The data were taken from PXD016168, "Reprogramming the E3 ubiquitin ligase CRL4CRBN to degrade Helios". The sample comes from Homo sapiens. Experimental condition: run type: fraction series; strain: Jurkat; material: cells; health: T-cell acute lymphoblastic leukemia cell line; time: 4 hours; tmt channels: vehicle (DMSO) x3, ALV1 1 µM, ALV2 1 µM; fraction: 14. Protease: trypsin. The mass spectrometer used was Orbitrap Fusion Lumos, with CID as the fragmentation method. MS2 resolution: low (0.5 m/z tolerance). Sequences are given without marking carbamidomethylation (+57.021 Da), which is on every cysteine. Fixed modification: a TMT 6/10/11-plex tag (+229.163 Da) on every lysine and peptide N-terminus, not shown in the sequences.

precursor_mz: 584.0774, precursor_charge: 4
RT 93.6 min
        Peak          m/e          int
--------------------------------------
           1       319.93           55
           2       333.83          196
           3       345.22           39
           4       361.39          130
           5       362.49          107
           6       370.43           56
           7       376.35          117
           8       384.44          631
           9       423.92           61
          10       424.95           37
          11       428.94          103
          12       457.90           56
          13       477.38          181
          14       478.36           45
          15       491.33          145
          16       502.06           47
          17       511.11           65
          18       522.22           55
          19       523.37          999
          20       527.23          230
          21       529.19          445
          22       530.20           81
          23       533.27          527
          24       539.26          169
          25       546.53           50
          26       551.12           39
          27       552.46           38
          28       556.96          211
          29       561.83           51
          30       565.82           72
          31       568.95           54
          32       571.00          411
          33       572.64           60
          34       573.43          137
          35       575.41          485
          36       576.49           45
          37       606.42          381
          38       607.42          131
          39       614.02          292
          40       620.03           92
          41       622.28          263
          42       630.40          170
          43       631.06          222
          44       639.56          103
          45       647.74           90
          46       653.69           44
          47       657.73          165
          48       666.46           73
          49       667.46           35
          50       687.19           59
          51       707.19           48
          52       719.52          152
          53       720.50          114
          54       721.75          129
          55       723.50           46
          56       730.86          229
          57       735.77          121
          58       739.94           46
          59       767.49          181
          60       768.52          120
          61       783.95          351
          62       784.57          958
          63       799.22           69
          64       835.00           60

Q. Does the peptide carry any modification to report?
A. Modifications to report: none.

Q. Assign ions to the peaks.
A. y1 +K 376.35 | y2 +T 477.38 | y3 +E 606.42 | y4 +I 719.52 | y5^2+ +H 428.94 | y11^2+ 707.19 | y12^2+ +G 735.77 | y13^2+ +P 783.95 | y13^3+ 523.37 | y14^3+ +T 556.96 | b1 +D 345.22 | b4 +IAH 666.46 | b4^2+ 333.83 | b5 +T 767.49 | b5^2+ 384.44 | b9^2+ 546.53 | b11^2+ +AD 639.56 | b11-H2O^2+ 630.40 | y2 isotope 478.36 | y3 isotope 607.42 | b4 isotope 667.46

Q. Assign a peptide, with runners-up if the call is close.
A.
- DIAHTPGVAADLSHIETK (prob. 99%)

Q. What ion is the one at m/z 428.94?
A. Ion: y5^2+. m/z: 428.94. Corresponds to the last 5 residues (HIETK), charge 2+.

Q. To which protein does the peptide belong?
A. Malate dehydrogenase, mitochondrial (MDH2, P40926), residues 57 to 74.

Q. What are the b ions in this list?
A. b1, b4, b5, b9 and b11.